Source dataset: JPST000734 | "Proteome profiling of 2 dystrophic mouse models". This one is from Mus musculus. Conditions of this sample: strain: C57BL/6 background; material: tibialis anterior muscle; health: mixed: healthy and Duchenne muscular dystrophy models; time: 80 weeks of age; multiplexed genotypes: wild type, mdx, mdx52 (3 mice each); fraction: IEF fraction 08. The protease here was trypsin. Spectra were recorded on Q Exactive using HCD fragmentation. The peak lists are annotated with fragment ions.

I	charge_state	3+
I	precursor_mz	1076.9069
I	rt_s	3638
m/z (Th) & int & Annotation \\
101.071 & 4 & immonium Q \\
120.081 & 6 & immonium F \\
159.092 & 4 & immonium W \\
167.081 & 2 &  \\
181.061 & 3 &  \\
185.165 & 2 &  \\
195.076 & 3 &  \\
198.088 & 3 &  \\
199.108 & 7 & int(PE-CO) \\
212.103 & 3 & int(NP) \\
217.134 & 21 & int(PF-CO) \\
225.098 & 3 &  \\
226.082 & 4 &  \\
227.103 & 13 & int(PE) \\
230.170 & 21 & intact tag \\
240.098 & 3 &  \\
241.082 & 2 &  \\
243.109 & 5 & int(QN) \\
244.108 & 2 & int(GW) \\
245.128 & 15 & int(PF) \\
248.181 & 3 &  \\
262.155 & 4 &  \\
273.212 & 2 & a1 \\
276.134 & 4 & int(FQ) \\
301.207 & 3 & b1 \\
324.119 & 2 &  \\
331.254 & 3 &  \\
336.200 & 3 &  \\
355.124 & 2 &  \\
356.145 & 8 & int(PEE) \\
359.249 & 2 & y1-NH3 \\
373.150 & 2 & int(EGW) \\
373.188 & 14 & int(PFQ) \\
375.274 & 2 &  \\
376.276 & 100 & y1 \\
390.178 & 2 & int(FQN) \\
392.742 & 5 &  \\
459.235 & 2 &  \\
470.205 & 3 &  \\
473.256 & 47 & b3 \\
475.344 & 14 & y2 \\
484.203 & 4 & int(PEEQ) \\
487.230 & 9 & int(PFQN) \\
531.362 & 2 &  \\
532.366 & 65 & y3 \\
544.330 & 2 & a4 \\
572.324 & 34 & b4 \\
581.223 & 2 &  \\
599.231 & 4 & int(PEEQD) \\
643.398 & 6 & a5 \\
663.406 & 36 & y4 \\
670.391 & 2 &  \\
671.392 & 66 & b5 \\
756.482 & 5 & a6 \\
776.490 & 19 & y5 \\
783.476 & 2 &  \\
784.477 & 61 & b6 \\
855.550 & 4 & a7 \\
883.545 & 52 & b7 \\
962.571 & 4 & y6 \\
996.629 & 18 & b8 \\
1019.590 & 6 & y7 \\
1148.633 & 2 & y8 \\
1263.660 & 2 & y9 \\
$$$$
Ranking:
1) [TMT6plex]-AGDVVLVIPFQNPEEQDEGWLMGVK[TMT6plex] (0.99)
PTMs: a TMT 6/10/11-plex tag on the N-terminus and a TMT 6/10/11-plex tag on K25 | Precursor mass error: +1.4 ppm | Bond coverage: 16 of 24 | From protein: Myc box-dependent-interacting protein 1 (Bin1, O08539) | Protein positions: 538-562 | Organism: Mus musculus | Order not shown by the fragments: G2-D3, P9-Q16